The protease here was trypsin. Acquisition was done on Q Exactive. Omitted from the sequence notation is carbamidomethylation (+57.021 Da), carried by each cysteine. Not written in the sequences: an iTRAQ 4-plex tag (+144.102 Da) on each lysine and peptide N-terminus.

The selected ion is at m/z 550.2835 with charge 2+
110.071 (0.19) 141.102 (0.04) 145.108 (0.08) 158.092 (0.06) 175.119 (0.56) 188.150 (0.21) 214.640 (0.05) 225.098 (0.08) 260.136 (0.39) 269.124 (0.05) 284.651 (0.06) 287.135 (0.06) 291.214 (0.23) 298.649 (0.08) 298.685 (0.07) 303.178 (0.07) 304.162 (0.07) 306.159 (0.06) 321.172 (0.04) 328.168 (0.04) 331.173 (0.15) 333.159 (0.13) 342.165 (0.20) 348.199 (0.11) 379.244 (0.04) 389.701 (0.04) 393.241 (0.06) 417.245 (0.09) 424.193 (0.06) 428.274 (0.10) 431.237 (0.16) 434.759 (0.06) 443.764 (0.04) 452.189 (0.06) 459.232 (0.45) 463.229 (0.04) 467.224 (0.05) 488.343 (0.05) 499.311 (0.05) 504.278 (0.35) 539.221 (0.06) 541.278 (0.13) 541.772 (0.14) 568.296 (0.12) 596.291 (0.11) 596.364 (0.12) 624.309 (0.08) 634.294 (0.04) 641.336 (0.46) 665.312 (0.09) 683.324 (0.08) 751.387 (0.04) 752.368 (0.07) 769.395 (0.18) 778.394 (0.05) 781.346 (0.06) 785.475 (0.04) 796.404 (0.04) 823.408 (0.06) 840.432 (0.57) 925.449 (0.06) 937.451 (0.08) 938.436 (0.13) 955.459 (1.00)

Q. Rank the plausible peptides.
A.
1) DAQHSLER [0.99]

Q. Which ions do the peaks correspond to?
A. 175.119: y1; 304.162: y2; 417.245: y3; 504.278: y4; 641.336: y5; 321.172: y5 2+; 769.395: y6; 840.432: y7; 260.136: b1; 331.173: b2; 459.232: b3; 596.291: b4; 298.649: b4 2+; 683.324: b5; 342.165: b5 2+; 796.404: b6; 925.449: b7; 463.229: b7 2+; 158.092: y1-NH3; 287.135: y2-NH3; 624.309: y5-NH3; 751.387: y6-H2O; 752.368: y6-NH3; 823.408: y7-NH3; 665.312: b5-H2O; 333.159: b5-H2O 2+; 778.394: b6-H2O; 389.701: b6-H2O 2+; 303.178: a2; 431.237: a3; 568.296: a4; 541.278: p-H2O 2+; 541.772: p-NH3 2+; 225.098: internal HS; 424.193: internal AQHS; 467.224: internal HSLE; 110.071: imm H; 145.108: intact tag